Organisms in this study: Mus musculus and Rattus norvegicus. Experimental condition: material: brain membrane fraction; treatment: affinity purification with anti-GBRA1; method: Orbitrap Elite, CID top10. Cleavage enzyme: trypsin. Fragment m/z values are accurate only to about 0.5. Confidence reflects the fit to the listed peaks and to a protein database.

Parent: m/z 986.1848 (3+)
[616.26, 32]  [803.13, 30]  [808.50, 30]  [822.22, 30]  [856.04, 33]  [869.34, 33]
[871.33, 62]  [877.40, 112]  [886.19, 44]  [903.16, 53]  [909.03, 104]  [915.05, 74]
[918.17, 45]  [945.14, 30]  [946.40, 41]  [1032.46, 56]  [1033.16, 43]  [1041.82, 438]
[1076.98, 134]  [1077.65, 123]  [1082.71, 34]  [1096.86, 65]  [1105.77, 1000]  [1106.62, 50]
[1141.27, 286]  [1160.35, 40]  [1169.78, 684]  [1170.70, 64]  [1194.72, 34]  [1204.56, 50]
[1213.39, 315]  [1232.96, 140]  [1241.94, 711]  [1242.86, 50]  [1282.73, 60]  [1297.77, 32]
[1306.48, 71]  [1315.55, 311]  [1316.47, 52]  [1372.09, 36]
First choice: ITIFGSGAGASC(cam)VNLLILSHHSEGLFQK
How sure: 99%
Monoisotopic mass: 2955.5277 Da; Precursor error: +1.7 ppm; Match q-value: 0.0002; Observed mass: 2955.533 Da
Peak annotations:
808.50	y(7)
877.40	y(25)^3+
909.03	y(16)-H2O^2+ or y(26)-H2O^3+
918.17	y(16)^2+
1041.82	y(18)^2+
1076.98	y(19)^2+
1082.71	y(9)
1105.77	y(20)^2+
1141.27	y(21)^2+
1169.78	y(22)^2+ or y(10)
1213.39	y(23)^2+
1232.96	y(24)-H2O^2+ or y(24)-NH3^2+
1241.94	y(24)^2+
1282.73	y(11)
1315.55	y(25)^2+